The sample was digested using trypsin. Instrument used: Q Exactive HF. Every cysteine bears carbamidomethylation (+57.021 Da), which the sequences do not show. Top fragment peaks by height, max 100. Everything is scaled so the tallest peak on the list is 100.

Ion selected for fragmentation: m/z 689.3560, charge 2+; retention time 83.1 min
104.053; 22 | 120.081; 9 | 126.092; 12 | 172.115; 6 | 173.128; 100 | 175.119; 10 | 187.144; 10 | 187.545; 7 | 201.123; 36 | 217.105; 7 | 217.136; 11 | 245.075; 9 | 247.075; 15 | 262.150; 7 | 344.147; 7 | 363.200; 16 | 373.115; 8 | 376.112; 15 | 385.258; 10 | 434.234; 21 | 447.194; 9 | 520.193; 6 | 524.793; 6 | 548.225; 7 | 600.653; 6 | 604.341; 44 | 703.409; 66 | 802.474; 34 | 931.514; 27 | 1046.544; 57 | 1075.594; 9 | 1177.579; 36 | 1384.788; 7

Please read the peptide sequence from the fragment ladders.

Precursor: m/z 689.3560; charge: 2+; neutral mass: 1376.697 Da.

y ladder from the C-terminus, baseline water + proton = 19.018:
y1 175.119: +156.101 = R
y2 262.150: +87.031 = S
y3 363.200: +101.050 = T
y4 434.234: +71.034 = A
y? 604.341: +170.107 = maybe A + V, or G + L/I; order not shown
y? 703.409: +99.068 = V
y? 802.474: +99.065 = V
y? 931.514: +129.040 = E
y? 1046.544: +115.030 = D
y? 1177.579: +131.035 = M
What is left from the last y ion to MH+: 200.13 = maybe L/I + S, or T + V; order not shown

b ladder, read from the N-terminal end, beginning with a proton (1.007):
b2 201.123: +200.116 = maybe L/I + S, or T + V; order not shown
b4 447.194: +246.071 = maybe D + M; order not shown

Together the steps give [gap 200.116]MDEVV[gap 170.107]ATSR, with each open stretch written as its mass.

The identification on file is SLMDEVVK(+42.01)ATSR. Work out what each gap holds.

Gap 200.116 -> SL (200.116)
Gap 170.107 -> K(+42.01) (170.106)
Whole peptide: calculated 1376.697 Da, measured 1376.697.

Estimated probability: 99%
Labelled peaks:
173.128 → a2
703.409 → y6
1046.544 → y9
604.341 → y5
1177.579 → y10
201.123 → b2
802.474 → y7
931.514 → y8
104.053 → imm(M)
434.234 → y4
363.200 → y3
247.075 → internal MD
126.092 → imm(K(ac)-NH3)
175.119 → y1
245.075 → internal DE
447.194 → b4
262.150 → y2
344.147 → internal DEV